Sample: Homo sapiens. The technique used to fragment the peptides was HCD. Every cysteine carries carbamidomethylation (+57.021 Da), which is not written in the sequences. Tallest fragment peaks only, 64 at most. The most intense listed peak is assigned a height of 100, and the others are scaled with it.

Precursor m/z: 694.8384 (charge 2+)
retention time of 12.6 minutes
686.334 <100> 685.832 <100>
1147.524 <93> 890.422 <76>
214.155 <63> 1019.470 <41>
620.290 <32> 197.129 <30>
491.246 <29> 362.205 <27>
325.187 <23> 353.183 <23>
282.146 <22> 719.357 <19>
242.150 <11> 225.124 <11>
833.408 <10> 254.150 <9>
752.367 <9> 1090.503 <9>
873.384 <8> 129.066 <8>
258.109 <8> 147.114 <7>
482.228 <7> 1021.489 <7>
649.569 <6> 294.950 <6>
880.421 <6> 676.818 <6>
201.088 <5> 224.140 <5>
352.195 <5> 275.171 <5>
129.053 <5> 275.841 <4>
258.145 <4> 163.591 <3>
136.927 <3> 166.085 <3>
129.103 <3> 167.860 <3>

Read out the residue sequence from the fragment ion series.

Precursor m/z 694.8384 at 2+ works out to 1387.662 Da neutral mass.

y ions in order from the C-terminus, measured from water plus a proton (19.018):
y1 147.114: +128.096 = K
y2 275.171: +128.057 = Q
y3 362.205: +87.034 = S
y4 491.246: +129.041 = E
y5 620.290: +129.044 = E
y6 719.357: +99.067 = V
y7 833.408: +114.051 = N
y8 890.422: +57.014 = G
y9 1019.470: +129.048 = E
y10 1090.503: +71.033 = A
y11 1147.524: +57.021 = G
Taking the last y ion from MH+ leaves 241.15 = perhaps L/I + Q (order unknown)

These singly charged ions give only part of the sequence: (241.15 Da)GAEGNVEESQK.

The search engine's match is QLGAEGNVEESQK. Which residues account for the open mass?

241.15 = QL (calculated 241.143)
Total: 1387.658 Da calculated, 1387.662 Da from the precursor.

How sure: 99%
Marked peaks:
129.066 → GA internal
129.103 → y1-H2O
147.114 → y1
201.088 → AE internal
214.155 → a2
224.140 → b2-H2O
225.124 → b2-NH3
242.150 → b2
258.109 → GAE internal
258.145 → y2-NH3
275.171 → y2
282.146 → b3-NH3
352.195 → b4-H2O
353.183 → b4-NH3
362.205 → y3
482.228 → b5-NH3
491.246 → y4
620.290 → y5
685.832 → p-H2O 2+
686.334 → p-H2O 2+ M+1
719.357 → y6
752.367 → b8-NH3
833.408 → y7
880.421 → b9-H2O
890.422 → y8
1019.470 → y9
1090.503 → y10
1147.524 → y11